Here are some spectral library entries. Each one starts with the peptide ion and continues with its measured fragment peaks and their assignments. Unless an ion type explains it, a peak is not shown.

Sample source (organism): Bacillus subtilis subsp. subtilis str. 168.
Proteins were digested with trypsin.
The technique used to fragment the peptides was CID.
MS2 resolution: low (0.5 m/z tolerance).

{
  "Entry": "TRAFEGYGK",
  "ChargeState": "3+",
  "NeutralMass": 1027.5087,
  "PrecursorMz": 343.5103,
  "data": [[120.08, 6, "F immonium"], [204.20, 13, "y(2)"], [212.78, 16, "y(4)(2+)"], [258.17, 8, "b(2)"], [277.12, 5, "y(5)(2+)"], [294.39, 12, "b(5)-H2O(2+)"], [303.21, 97, "b(5)(2+)"], [331.64, 32, "b(6)(2+)"], [337.65, 23, "precursor-H2O(3+)"], [367.21, 10, "y(3)"], [424.18, 100, "y(4)"], [425.29, 17, "y(4) iso1"], [476.29, 19, "b(4)"], [477.42, 6, "b(4) iso1"], [553.32, 21, "y(5)"]]
}
How sure: confident, 99%

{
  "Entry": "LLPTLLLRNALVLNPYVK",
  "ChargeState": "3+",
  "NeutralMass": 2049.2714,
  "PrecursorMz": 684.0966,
  "data": [[517.94, 5, "b(9)(2+)"], [553.34, 35, "b(10)(2+)"], [608.71, 100, "y(16)(3+)"], [620.48, 20, "y(5)"], [643.93, 7, "y(11)(2+)"], [659.33, 32, "b(12)(2+)"], [700.52, 7, "y(12)(2+)"], [716.08, 10, "b(13)(2+)"], [733.43, 42, "y(6)"], [757.12, 8, "y(13)(2+)"], [813.69, 6, "y(14)(2+)"], [832.53, 42, "y(7)"], [864.26, 5, "y(15)(2+)"], [912.57, 77, "y(16)(2+)"], [945.63, 13, "y(8)"], [952.43, 17, "b(17)(2+)"], [1105.75, 6, "b(10)"], [1218.90, 7, "b(11)"]]
}
How sure: confident, 99%

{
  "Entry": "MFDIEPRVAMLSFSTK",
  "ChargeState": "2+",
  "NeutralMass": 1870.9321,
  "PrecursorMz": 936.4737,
  "data": [[335.30, 8, "y(3)"], [394.18, 13, "b(3)"], [482.29, 11, "y(4)"], [492.32, 7, "y(9)(2+)"], [569.35, 20, "y(5)"], [610.08, 10, "y(11)-H2O(2+)"], [618.83, 41, "y(11)(2+)"], [682.42, 10, "y(6)"], [740.10, 100, "y(13)(2+)"], [795.48, 12, "y(7)-H2O"], [797.62, 20, "y(14)(2+)"], [813.40, 12, "y(7)"], [927.68, 17, "precursor-H2O(2+)"], [1059.67, 17, "b(9)"], [1190.64, 23, "b(10)"], [1191.63, 9, "b(10) iso1"], [1218.80, 13, "y(11)-H2O"], [1219.70, 11, "y(11)-H2O iso1"], [1236.73, 70, "y(11)"], [1237.83, 24, "y(11) iso1"], [1303.79, 47, "b(11)"], [1304.77, 13, "b(11) iso1"], [1365.93, 12, "y(12)"], [1390.77, 24, "b(12)"], [1391.81, 10, "b(12) iso1"], [1537.88, 28, "b(13)"], [1538.88, 21, "b(13) iso1"], [1624.93, 15, "b(14)"], [1626.00, 9, "b(14) iso1"], [1725.95, 15, "b(15)"], [1727.02, 9, "b(15) iso1"]]
}
How sure: confident, 99%

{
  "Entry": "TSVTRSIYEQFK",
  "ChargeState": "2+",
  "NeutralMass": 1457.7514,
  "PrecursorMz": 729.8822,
  "data": [[276.15, 10, "y(2)-H2O"], [294.19, 19, "y(2)"], [404.33, 19, "y(3)-H2O"], [422.34, 14, "y(3)"], [533.35, 12, "y(4)-H2O"], [545.30, 19, "b(5)"], [551.34, 18, "y(4)"], [583.48, 15, "b(10)(2+)"], [615.40, 8, "b(6)-NH3"], [632.49, 10, "b(6)"], [679.32, 13, "y(11)(2+)"], [720.82, 52, "precursor-H2O(2+)"], [745.46, 41, "b(7)"], [746.44, 11, "b(7) iso1"], [908.50, 57, "b(8)"], [909.61, 21, "b(8) iso1"], [914.46, 19, "y(7)"], [1037.61, 100, "b(9)"], [1038.72, 35, "b(9) iso1"], [1165.64, 83, "b(10)"], [1166.72, 57, "b(10) iso1"], [1171.80, 13, "y(9)"], [1312.72, 52, "b(11)"], [1313.80, 24, "b(11) iso1"]]
}
How sure: confident, 99%